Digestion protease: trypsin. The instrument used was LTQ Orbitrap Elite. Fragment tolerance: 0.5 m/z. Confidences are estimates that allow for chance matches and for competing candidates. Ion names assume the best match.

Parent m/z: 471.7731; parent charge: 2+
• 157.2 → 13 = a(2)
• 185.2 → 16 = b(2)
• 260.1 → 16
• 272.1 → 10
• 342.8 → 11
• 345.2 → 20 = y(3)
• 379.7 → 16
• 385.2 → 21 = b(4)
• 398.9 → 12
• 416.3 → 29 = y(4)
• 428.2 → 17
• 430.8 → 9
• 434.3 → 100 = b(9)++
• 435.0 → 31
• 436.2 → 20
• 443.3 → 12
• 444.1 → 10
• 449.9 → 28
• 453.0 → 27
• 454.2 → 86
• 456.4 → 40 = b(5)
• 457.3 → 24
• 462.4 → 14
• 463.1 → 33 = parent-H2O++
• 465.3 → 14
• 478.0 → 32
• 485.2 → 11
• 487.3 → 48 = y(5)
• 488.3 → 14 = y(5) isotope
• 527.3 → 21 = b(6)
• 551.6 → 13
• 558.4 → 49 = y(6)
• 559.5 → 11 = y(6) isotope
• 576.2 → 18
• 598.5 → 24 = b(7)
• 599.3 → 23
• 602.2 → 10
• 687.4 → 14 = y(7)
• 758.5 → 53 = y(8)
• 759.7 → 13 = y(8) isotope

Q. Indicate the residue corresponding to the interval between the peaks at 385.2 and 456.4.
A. The gap amounts to 71.2; the matching residue is alanine (A) at residue mass 71.0.

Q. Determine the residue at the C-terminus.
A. Glycine, symbol G.

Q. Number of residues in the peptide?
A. 10 residues long.

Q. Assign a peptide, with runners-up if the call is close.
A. LAAEAAALRG [0.99]

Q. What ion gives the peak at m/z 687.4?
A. What appears at m/z 687.4 is y(7), namely the last 7 residues (EAAALRG), charge 1+.

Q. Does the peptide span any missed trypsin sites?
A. missed=1; after R9.